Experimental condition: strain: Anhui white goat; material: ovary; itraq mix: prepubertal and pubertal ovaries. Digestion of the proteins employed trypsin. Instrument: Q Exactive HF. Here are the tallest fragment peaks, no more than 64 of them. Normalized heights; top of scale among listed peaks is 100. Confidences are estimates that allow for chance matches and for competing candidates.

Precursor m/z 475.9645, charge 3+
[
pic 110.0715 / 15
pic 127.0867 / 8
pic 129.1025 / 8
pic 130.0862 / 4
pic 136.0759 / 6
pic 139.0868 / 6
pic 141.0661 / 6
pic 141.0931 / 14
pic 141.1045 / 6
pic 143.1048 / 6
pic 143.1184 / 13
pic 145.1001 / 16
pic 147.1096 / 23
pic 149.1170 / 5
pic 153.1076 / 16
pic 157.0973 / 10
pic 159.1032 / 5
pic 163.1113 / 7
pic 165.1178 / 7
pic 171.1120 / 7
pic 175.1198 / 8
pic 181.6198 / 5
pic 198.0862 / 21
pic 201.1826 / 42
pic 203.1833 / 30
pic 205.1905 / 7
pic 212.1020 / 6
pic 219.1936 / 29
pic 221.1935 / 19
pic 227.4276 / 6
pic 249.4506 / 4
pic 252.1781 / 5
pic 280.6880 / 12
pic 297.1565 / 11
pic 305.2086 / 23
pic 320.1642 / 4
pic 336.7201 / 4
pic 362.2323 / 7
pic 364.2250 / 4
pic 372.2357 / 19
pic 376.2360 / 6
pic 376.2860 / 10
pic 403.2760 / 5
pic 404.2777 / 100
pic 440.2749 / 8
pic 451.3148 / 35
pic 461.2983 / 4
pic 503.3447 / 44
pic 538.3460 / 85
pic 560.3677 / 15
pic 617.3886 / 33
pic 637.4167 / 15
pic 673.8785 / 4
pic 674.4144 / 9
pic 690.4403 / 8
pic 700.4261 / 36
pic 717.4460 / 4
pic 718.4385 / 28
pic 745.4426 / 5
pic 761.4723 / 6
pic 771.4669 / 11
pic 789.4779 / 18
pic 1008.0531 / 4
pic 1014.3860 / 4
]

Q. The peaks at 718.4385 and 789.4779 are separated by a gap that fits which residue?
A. Delta = 71.0394; match: alanine (A) (residue mass 71.0371).

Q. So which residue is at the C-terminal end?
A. Lysine, symbol K.

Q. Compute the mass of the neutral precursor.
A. It comes to 1424.872 Da, via (m/z − 1.00728) × 3.

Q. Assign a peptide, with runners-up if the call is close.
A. [iTRAQ8plex]-VVGGTAVSK[iTRAQ8plex]
Conf.: 99%

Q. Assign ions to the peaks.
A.
404.2777 b1
538.3460 y2
503.3447 b2
700.4261 b5-H2O
451.3148 y1
617.3886 b4
718.4385 b5
305.2086 whole tag
789.4779 b6
560.3677 b3
637.4167 y3
143.1184 internal-AV-CO
771.4669 b6-H2O
157.0973 internal-VG
376.2860 a1
129.1025 internal-VG-CO
690.4403 y4-H2O
171.1120 internal-AV
761.4723 a6

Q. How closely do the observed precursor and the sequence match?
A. The computed m/z is 475.9677; the error is therefore -6.7 ppm.

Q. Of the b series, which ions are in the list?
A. b1, b2, b3, b4, b5 and b6.

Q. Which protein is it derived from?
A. Chymotrypsin-like elastase family member 1 (CELA1, A0A452E6K9), residues 27 to 35.

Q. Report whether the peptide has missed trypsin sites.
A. Zero.